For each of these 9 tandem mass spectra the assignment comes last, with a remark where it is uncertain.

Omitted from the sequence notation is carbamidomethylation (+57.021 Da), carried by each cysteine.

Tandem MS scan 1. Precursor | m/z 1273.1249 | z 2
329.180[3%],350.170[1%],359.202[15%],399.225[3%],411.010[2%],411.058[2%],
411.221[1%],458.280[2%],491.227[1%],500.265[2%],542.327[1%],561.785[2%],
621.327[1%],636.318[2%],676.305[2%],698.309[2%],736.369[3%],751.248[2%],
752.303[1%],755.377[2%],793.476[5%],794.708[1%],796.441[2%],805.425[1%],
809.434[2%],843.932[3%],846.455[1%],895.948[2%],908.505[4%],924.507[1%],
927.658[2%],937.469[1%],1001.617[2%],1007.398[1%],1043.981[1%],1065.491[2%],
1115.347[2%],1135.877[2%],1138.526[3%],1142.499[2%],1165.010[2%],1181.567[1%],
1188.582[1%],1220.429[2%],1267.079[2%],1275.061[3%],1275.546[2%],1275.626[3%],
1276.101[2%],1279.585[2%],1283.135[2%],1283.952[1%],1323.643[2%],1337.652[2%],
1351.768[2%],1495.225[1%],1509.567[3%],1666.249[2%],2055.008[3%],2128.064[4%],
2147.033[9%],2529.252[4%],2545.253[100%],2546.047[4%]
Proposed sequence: GLVEPVDVVDNADGTQTVN[+0.9840]YVPSR
How sure: 85%
Precursor error: +0.3 ppm; Backbone bonds with an ion: 10 of 23
Peak assignments: 2545.253 -> precursor, 359.202 -> y3, 2147.033 -> y20, 908.505 -> b9, 736.369 -> y6, 1138.526 -> y21++, 399.225 -> b4, 458.280 -> y4, 1065.491 -> y20-NH3++, 1337.652 -> y12, 809.434 -> b8, 1323.643 -> b13, 621.327 -> y5

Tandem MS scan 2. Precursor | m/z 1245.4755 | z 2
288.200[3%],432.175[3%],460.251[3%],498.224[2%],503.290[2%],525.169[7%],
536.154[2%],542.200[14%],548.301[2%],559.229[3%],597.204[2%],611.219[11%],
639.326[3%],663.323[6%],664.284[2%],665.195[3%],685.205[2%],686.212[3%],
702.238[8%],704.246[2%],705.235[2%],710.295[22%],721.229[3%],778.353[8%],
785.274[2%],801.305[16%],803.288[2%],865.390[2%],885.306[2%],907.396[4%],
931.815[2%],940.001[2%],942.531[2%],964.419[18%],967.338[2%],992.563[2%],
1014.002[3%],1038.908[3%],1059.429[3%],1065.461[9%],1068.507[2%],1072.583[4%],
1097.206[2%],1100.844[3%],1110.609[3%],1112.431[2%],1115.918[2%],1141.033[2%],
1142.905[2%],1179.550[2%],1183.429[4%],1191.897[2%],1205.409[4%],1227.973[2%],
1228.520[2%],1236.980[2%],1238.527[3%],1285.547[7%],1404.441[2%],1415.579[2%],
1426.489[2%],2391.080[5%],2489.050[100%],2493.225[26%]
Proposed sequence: CVN[-17.0265]GQCVCDEGYTGEDCSQLR
How sure: 70%
Peak assignments: 964.419 -> y8, 801.305 -> b7, 542.200 -> b5, 1065.461 -> y9, 778.353 -> y6, 702.238 -> b6, 525.169 -> b5-NH3, 1285.547 -> y11, 663.323 -> y5, 1205.409 -> b10, 907.396 -> y7, 288.200 -> y2, 1038.908 -> y17++, 503.290 -> y4, 1228.520 -> y10, 685.205 -> b6-NH3, 1236.980 -> precursor-NH3++, 1115.918 -> y19++

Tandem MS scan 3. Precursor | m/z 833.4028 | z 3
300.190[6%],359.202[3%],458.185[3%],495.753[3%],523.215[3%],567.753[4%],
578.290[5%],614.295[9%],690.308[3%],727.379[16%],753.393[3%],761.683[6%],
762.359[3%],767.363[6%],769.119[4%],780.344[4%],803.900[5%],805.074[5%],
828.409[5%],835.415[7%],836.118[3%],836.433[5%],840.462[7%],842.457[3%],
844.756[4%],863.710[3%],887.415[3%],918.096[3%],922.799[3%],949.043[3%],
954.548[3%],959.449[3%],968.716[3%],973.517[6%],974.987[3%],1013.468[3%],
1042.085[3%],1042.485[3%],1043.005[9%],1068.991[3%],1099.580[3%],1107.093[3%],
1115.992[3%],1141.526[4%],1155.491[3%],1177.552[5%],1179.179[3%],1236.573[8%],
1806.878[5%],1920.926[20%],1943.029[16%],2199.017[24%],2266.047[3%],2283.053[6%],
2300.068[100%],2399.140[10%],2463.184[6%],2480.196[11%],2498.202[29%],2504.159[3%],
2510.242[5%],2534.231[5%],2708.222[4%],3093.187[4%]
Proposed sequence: VVTN[+0.9840]YNSAHDQNSNLLIEYFR
How sure: 80%
Peak assignments: 2300.068 -> y19, 2498.202 -> precursor, 2199.017 -> y18, 1920.926 -> y16, 727.379 -> y5, 2399.140 -> y20, 614.295 -> y4, 840.462 -> y6, 300.190 -> b3, 2283.053 -> y19-NH3, 767.363 -> y19+++, 1806.878 -> y15, 578.290 -> b5, 1141.526 -> y19-H2O++, 1042.485 -> y17++

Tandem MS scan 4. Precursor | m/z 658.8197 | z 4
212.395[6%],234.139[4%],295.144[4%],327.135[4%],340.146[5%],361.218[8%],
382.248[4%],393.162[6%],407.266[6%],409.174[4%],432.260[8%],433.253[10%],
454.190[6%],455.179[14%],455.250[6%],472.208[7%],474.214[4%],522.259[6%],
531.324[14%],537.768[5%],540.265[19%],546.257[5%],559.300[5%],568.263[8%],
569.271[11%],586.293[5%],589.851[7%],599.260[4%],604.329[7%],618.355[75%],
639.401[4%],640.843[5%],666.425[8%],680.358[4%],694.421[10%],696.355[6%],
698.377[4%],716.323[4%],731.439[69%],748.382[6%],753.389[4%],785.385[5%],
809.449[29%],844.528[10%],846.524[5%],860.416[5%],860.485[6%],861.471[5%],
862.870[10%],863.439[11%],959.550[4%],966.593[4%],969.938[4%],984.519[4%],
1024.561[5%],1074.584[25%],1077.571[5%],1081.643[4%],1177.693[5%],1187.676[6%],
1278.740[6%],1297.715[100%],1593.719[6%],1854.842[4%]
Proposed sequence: LVRPEVDVMCTAFHDNEET[-18.0106]FLK
How sure: 15%
Next best: LVRPEVDVMCT[-18.0106]AFHDNEETFLK [5%]; LVRPEVDVMCTAFHD[-18.0106]NEETFLK [5%]
The peaks do not settle the modification site.
Peak assignments, assuming the first: 809.449 -> b7, 694.421 -> b6, 862.870 -> y14++, 666.425 -> a6, 748.382 -> y6, 407.266 -> y3, 1593.719 -> y13, 969.938 -> y16++

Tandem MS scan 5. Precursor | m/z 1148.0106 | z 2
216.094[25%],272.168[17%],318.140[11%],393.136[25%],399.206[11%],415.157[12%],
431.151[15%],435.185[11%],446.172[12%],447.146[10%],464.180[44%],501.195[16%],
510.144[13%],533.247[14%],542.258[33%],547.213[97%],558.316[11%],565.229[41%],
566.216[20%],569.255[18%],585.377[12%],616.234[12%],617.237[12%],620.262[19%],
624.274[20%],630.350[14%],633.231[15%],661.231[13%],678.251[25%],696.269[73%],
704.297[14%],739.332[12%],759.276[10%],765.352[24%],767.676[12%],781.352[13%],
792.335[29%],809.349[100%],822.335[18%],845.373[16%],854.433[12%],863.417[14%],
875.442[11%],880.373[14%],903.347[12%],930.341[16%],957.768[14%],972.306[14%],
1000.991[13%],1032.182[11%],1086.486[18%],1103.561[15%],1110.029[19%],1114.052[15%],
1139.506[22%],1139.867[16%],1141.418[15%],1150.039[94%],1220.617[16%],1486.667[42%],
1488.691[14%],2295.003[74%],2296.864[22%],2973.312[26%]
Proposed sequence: NDYATMLPDSTEIDQDTIN[-17.0265]R
How sure: 25%
Next best: NDYATMLPDSTEIDQ[-17.0265]DTINR [10%]
The peaks do not settle the modification site.
Peak assignments, assuming the first: 809.349 -> b7, 547.213 -> b5-H2O, 2295.003 -> precursor, 696.269 -> b6, 464.180 -> b4, 1486.667 -> y13, 565.229 -> b5, 792.335 -> b7-NH3, 678.251 -> b6-H2O, 393.136 -> b3, 1139.506 -> precursor-NH3++, 1086.486 -> y9, 781.352 -> a7, 446.172 -> b4-H2O, 447.146 -> b4-NH3

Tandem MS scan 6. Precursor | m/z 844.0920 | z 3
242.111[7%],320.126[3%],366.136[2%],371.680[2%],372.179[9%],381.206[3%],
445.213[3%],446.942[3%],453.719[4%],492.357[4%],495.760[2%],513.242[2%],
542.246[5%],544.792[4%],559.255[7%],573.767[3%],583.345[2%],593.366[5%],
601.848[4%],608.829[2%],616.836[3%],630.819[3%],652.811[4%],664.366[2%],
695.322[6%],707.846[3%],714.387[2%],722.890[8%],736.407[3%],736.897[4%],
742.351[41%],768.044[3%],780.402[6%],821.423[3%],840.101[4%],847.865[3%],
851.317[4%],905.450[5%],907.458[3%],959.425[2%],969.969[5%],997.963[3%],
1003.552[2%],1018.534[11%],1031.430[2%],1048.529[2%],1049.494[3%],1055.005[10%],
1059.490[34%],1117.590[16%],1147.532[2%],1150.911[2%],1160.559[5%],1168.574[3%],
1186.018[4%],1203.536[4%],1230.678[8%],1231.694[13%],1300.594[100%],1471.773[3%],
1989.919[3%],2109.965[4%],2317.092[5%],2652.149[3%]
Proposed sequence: IVPLP[+15.9949]GPP[+15.9949]GAEGLPGSP[+15.9949]GFP[+15.9949]GPQGDR
How sure: 30%
Peak assignments: 1300.594 -> y13, 742.351 -> y7, 1059.490 -> y10, 1117.590 -> b12, 1230.678 -> b13, 559.255 -> internal-PGSP[+15.9949]GF, 593.366 -> b6, 1203.536 -> y12, 1471.773 -> b16, 445.213 -> y8++, 573.767 -> y11++, 997.963 -> y21++, 371.680 -> y7++

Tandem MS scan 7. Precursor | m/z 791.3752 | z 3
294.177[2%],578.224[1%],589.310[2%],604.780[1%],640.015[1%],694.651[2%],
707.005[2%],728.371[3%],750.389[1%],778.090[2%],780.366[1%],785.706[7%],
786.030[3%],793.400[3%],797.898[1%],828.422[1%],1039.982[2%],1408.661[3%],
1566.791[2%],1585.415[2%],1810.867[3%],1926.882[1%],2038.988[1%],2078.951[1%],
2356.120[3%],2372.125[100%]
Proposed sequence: YGNQVSEHTLGTVHTHSAHFK + a sodium ion in place of a proton (+21.982 Da) (site open)
How sure: 40%
Peak assignments: 2372.125 -> precursor, 785.706 -> precursor-NH3+++, 1810.867 -> y16, 1408.661 -> b13, 589.310 -> y5, 294.177 -> y2, 1039.982 -> b19++, 2078.951 -> b19, 604.780 -> b11++

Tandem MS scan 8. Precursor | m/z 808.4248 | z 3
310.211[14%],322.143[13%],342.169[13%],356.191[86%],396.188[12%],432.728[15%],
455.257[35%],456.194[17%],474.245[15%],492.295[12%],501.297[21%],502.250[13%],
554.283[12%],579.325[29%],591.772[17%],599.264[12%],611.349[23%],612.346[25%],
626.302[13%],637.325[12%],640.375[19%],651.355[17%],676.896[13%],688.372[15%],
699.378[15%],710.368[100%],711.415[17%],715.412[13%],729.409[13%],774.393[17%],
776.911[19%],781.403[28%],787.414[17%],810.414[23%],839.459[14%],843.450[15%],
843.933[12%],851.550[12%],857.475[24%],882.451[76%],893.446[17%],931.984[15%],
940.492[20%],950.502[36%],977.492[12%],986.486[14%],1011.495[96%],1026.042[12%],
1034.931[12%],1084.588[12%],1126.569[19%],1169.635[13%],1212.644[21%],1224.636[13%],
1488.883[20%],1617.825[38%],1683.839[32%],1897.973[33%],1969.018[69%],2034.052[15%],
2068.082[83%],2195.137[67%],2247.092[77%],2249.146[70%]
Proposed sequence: NLQVALTSKQ[+0.9840]QSLETAMSFVAR
How sure: 85%
Next best: NLQVALTSKQQ[+0.9840]SLETAMSFVAR [10%]
The peaks do not settle the modification site.
Precursor error: -0.0 ppm; Backbone bonds with an ion: 13 of 21
Peak assignments, assuming the first: 710.368 -> y6, 1011.495 -> y9, 356.191 -> b3, 2068.082 -> y19, 882.451 -> y8, 2249.146 -> b21, 1969.018 -> y18, 455.257 -> b4, 1897.973 -> y17, 1683.839 -> y15, 579.325 -> y5, 781.403 -> y7, 1212.644 -> b11, 940.492 -> y17-H2O++, 432.728 -> y8-H2O++, 554.283 -> y10-NH3++, 1026.042 -> y19-NH3++, 492.295 -> y4, 1084.588 -> b10

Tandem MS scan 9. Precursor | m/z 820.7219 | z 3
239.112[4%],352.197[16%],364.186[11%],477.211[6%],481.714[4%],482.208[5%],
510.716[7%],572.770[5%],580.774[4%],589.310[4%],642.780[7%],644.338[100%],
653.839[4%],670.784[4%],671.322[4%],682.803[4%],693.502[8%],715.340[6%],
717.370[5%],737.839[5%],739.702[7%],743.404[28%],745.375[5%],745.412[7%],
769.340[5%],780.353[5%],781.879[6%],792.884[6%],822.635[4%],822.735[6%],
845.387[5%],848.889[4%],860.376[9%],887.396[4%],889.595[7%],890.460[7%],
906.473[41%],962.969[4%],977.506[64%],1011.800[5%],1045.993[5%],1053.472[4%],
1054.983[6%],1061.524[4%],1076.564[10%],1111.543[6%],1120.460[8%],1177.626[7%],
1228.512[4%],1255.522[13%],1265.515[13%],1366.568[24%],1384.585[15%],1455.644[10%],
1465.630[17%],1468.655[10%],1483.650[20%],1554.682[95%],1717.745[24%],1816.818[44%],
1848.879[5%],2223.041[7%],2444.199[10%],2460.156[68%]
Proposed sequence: THIQDN[+0.9840]HDGTYTVAYVPDVTGR
How sure: 70%
Next best: THIQ[+0.9840]DNHDGTYTVAYVPDVTGR [10%]
The peaks do not settle the modification site.
Peak assignments, assuming the first: 644.338 -> y6, 1554.682 -> b14, 2460.156 -> precursor, 977.506 -> y9, 1816.818 -> b16, 906.473 -> y8, 743.404 -> y7, 1717.745 -> b15, 1366.568 -> b12-H2O, 1483.650 -> b13, 1465.630 -> b13-H2O, 352.197 -> b3, 1384.585 -> b12, 1265.515 -> b11-H2O, 364.186 -> internal-YTV, 1076.564 -> y10, 1455.644 -> a13, 1120.460 -> b10, 1177.626 -> y11, 1111.543 -> y20++, 1054.983 -> y19++, 1045.993 -> y19-H2O++, 769.340 -> b14-NH3++, 239.112 -> b2, 589.310 -> y11++

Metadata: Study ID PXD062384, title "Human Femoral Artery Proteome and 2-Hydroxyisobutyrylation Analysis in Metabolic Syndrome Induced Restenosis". The material is from Homo sapiens. The protease here was trypsin. The mass spectrometer used for acquisition was timsTOF Pro. Multiply charged fragments may be listed at their singly charged m/z, since the data were charge-deconvoluted.